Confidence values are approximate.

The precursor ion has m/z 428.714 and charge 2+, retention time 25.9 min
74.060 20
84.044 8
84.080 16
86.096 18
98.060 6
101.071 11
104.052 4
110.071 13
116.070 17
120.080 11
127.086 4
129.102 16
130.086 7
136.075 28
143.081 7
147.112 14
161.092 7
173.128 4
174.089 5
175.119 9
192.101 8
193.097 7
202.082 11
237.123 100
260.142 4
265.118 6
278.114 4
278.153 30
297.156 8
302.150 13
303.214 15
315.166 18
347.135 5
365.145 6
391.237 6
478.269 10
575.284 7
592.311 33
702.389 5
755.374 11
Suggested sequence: TYNSIMK
Match probability: 99%
Molecular formula: C37H61N9O12S
Monoisotopic mass: 855.4160 Da
Intensity explained: 73%
Cleavages seen: 6 of 6
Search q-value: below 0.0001
Observed mass: 855.413 Da
Residues the ladder does not order: none
Fragment assignments:
74.060 20 a1
84.044 8 ?
84.080 16 imm K-NH3
86.096 18 imm L/I
98.060 6 ?
101.071 11 ?
104.052 4 imm M
110.071 13 ?
116.070 17 ?
120.080 11 ?
127.086 4 ?
129.102 16 y1-H2O
130.086 7 y1-NH3
136.075 28 imm Y
143.081 7 ?
147.112 14 y1
161.092 7 ?
173.128 4 ?
174.089 5 int. NS-CO
175.119 9 ?
192.101 8 ?
193.097 7 ?
202.082 11 int. NS
237.123 100 a2
260.142 4 y2-H2O
265.118 6 b2
278.114 4 int. YN
278.153 30 y2
297.156 8 int. NSI-H2O
302.150 13 ?
303.214 15 ?
315.166 18 int. NSI
347.135 5 int. YNS-H2O
365.145 6 int. YNS
391.237 6 y3
478.269 10 y4
575.284 7 y5-NH3
592.311 33 y5
702.389 5 ?
755.374 11 y6

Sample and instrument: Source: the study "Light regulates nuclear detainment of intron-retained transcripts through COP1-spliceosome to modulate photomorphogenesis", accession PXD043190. Material from Arabidopsis thaliana was analysed. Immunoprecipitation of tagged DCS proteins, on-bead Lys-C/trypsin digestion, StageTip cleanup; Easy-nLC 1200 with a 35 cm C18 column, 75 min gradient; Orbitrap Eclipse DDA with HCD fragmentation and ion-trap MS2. Sample details: genotype: DCS2 overexpression (YFP tag); treatment: immunoprecipitation bait DCS2 (YFP tag). Proteins were proteolysed with trypsin. Fragmentation used: HCD.